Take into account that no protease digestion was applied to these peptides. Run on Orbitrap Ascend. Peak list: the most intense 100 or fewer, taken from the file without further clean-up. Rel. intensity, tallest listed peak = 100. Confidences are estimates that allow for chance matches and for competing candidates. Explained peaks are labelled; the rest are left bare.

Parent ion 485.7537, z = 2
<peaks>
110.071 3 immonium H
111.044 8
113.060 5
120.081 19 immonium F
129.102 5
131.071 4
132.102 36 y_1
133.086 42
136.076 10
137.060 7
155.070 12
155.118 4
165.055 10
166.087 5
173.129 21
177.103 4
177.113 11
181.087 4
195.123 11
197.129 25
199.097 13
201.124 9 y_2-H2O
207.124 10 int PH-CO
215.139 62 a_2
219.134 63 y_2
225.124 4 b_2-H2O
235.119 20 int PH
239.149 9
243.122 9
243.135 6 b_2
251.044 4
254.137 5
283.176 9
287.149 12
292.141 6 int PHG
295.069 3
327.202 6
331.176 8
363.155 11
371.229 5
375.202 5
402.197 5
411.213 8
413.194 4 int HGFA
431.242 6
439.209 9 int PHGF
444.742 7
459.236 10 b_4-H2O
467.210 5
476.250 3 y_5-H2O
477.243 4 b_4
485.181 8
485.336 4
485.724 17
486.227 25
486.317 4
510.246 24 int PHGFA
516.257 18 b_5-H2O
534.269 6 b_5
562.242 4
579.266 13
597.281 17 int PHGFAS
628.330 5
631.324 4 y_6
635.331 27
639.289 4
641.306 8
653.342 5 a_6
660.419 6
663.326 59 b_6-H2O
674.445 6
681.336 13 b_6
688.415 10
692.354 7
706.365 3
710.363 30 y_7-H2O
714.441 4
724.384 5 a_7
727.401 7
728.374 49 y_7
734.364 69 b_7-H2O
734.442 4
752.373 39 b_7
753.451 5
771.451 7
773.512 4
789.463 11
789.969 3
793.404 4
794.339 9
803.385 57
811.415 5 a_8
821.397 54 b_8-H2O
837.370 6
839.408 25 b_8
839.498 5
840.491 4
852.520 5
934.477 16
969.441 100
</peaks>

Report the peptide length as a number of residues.
Residue count: 9.

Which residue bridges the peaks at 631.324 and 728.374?
The spacing comes out at 97.050. That corresponds to proline (P), residue mass 97.053.

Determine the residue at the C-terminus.
The residue is leucine or isoleucine (L/I).

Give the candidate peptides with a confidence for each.
1) ELPHGFASL (99%)

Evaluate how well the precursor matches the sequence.
Computed m/z 485.7533, giving +0.9 ppm error.